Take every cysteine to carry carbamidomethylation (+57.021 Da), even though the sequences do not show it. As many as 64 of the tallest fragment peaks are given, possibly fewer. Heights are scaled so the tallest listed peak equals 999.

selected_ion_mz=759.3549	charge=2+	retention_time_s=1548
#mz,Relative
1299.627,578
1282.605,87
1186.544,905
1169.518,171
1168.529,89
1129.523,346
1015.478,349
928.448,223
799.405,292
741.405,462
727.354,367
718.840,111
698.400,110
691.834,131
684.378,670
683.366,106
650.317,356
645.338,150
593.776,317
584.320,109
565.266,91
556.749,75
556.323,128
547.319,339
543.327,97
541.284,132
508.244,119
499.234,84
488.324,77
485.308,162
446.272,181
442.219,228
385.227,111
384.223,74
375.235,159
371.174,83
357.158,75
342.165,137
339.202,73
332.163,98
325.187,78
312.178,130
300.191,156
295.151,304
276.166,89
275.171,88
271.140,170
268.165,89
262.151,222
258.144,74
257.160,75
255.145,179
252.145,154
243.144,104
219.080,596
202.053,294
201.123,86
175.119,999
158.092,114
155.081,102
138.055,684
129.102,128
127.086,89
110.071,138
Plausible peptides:
  AM(ox)LGNSEDHTALSR | confident, 99%
Modified residues: oxidation on M2
Elemental formula: C60H100N20O24S
Precursor mass error: +0.8 ppm
Explained intensity: 62%
Cleavages seen: 12 of 13
Organism: Homo sapiens
Precursor neutral mass: 1516.695 Da
Annotated peaks: y1 (175.119) | y2 (262.151) | y3 (375.235) | y4 (446.272) | y5 (547.319) | y6 (684.378) | y7 (799.405) | y8 (928.448) | y9 (1015.478) | y9++ (508.244) | y10 (1129.523) | y10++ (565.266) | y11 (1186.544) | y11++ (593.776) | y12 (1299.627) | y12++ (650.317) | b2 (219.080) | b3 (332.163) | y1-NH3 (158.092) | y9-H2O++ (499.234) | y10-NH3++ (556.749) | y11-H2O (1168.529) | y11-NH3 (1169.518) | y12-NH3 (1282.605) | b2-CH4SO (155.081) | b3-CH4SO (268.165) | b4-CH4SO (325.187) | b4-H2O (371.174) | parent-CH4SO++ (727.354) | LS internal (201.123) | immonium H (110.071)

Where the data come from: The sample material stems from Homo sapiens. Sample conditions: clinical group: histologically normal; time: adult; material: B cells; extract: SDS-PAGE gel protein fractionation; method: gel fractionation, LTQ Orbitrap Elite; fraction: 21. Spectra were acquired by HCD fragmentation.